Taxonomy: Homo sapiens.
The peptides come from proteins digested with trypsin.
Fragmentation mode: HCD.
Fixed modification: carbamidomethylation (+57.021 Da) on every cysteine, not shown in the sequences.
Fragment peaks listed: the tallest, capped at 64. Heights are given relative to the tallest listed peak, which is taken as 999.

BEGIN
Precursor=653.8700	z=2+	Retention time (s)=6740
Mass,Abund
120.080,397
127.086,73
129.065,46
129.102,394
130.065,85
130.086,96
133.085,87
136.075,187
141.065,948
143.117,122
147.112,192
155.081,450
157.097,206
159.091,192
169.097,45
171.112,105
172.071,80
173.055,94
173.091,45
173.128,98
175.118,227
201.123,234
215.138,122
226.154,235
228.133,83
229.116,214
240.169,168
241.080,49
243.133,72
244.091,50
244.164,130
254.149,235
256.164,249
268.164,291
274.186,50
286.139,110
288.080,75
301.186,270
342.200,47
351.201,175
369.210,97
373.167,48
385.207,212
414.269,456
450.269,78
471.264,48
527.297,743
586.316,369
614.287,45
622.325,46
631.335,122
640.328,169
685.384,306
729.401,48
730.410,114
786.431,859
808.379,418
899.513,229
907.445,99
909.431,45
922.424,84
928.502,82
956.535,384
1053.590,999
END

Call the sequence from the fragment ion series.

A neutral mass of 1305.725 Da follows from the precursor at m/z 653.8700 with charge 2+.

In the y series, reading runs from the C-terminus and begins at water plus a proton (19.018):
y1 147.112: +128.094 = K
y2 244.164: +97.052 = P
y3 301.186: +57.022 = G
y4 414.269: +113.083 = L/I
y6 586.316: +172.047 = possibly D + G (order not shown)
y7 685.384: +99.068 = V
y8 786.431: +101.047 = T
y9 899.513: +113.082 = L/I
y10 956.535: +57.022 = G
y11 1053.590: +97.055 = P
Last y ion to whole peptide (MH+): 253.14 = possibly P + R (order not shown)

Take a proton (1.007) as the start and read the b series from the N-terminus:
b1 141.065: +140.058 = P with the terminal +43.01
b2 254.149: +113.084 = L/I
b3 351.201: +97.052 = P

Putting the steps together: (carb)-PLPGLTV(172.047 Da)LGPK. This is not a full sequence. Mass does not tell L from I, so L stands for either.

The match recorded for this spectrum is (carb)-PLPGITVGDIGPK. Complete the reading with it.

- GD: calculated 172.048, observed 172.047
The whole peptide comes to 1305.729 Da, against 1305.725 measured.

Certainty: near certain, 99%
What each peak is: y11 1053.590, b1 141.065, y8 786.431, y11^2+ 527.297, y4 414.269, int. PG 155.081, y1-H2O 129.102, y10 956.535, y6 586.316, y7 685.384, int. LPG 268.164, y3 301.186, a2 226.154, b2 254.149, int. TV 201.123, y9 899.513, int. DI 229.116, y8-NH3^2+ 385.207, int. VG 157.097, y1 147.112, b3 351.201, y2 244.164, int. IT 215.138, int. GI-CO 143.117, int. GDI 286.139, int. GI 171.112, int. TV-CO 173.128, int. PGIT 369.210, y1-NH3 130.086, int. GD 173.055, int. PG-CO 127.086, int. TVGD 373.167